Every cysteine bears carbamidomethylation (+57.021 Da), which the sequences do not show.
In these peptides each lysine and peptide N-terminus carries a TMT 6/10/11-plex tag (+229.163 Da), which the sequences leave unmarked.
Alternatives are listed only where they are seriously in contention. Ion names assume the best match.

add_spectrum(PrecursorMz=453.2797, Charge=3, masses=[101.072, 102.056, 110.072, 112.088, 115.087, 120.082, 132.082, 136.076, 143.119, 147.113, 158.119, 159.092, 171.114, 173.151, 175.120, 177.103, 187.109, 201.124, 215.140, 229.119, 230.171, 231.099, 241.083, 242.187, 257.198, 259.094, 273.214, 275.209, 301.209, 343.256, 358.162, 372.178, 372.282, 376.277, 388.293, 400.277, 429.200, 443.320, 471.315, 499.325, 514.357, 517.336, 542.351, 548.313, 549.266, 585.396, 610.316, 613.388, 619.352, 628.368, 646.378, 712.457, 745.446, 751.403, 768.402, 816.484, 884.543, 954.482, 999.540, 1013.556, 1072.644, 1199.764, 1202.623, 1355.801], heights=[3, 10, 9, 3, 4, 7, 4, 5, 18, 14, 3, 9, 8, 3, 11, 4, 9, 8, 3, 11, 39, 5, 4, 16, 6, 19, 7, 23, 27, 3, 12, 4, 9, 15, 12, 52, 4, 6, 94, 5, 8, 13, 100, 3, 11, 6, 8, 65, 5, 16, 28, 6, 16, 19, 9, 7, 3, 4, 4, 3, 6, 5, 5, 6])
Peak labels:
- y1, 376.277
- y6, 816.484
- b1, 343.256
- b2, 400.277
- b3, 471.315
- b4, 542.351
- a2, 372.282
- a3, 443.320
- a4, 514.357
- whole tag, 230.171
Candidate: LGAAGNTAPK, favoured, 80%
Observed mass: 1356.817 Da

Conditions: Sample species: Cupriavidus necator H16. Recorded for this sample: strain: H16; material: cells. Digestion protease: trypsin. Spectrometer: Q Exactive. Where isotope peaks gave a fragment's charge, it was converted to its singly charged m/z.